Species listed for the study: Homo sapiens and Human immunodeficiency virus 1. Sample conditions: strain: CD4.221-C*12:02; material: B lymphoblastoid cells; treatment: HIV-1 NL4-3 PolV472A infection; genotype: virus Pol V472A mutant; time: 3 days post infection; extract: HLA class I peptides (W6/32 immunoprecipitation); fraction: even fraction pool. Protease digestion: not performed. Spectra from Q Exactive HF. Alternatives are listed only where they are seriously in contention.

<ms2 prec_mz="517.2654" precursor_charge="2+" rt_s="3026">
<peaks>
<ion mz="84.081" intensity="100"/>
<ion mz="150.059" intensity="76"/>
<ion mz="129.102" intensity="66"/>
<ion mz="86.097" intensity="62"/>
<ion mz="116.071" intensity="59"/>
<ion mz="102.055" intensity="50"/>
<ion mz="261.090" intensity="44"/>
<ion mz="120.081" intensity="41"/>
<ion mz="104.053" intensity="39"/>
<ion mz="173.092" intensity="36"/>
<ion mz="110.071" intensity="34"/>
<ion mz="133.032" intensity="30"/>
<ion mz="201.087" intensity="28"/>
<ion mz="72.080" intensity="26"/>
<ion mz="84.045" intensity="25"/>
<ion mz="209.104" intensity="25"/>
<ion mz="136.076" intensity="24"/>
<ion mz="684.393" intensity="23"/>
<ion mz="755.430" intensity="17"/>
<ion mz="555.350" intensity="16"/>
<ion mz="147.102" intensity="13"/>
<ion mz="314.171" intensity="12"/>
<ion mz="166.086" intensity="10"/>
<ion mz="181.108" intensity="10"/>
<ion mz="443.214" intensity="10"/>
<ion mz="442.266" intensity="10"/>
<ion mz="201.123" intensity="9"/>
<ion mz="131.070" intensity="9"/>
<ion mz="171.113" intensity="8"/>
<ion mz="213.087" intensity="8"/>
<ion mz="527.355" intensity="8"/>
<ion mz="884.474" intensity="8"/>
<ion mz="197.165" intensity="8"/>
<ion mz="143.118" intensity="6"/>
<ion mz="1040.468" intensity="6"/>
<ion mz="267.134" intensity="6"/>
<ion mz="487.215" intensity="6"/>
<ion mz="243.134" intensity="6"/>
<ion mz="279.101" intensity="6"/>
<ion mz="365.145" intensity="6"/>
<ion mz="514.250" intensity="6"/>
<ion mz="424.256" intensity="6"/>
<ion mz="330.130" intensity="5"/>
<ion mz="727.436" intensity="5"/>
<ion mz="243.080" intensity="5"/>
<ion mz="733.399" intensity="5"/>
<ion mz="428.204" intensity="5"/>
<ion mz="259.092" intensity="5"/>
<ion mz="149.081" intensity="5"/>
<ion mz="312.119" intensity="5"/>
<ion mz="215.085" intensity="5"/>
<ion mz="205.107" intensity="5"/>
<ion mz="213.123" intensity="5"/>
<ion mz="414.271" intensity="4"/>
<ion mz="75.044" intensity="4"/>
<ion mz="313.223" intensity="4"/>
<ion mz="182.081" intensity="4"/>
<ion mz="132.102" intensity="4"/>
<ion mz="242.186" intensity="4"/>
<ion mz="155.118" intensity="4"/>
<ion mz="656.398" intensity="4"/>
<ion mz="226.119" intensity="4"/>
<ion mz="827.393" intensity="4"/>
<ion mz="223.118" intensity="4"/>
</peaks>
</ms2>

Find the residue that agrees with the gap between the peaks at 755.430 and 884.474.
It works out to 129.044, which fits glutamate (E) (residue mass 129.043).

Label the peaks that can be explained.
{"150.059": "y1+ +M", "279.101": "y2+ +E", "242.186": "b2+ +KI", "313.223": "b3+ +A", "442.266": "b4+ +E", "555.350": "b5+ +I", "684.393": "b6+ +E", "755.430": "b7+ +A", "884.474": "b8+ +E", "261.090": "y2-H2O+", "424.256": "b4-H2O+", "213.123": "b4-NH3++", "414.271": "a4+", "527.355": "a5+", "656.398": "a6+", "727.436": "a7+", "312.119": "int EAE-H2O", "314.171": "int IAE", "330.130": "int EAE", "443.214": "int AEIE", "84.045": "E-H2O immonium", "84.081": "K-NH3 immonium", "86.097": "L/I immonium", "102.055": "E immonium", "104.053": "M immonium"}

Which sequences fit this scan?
{"KIAEIEAEM": "99%"}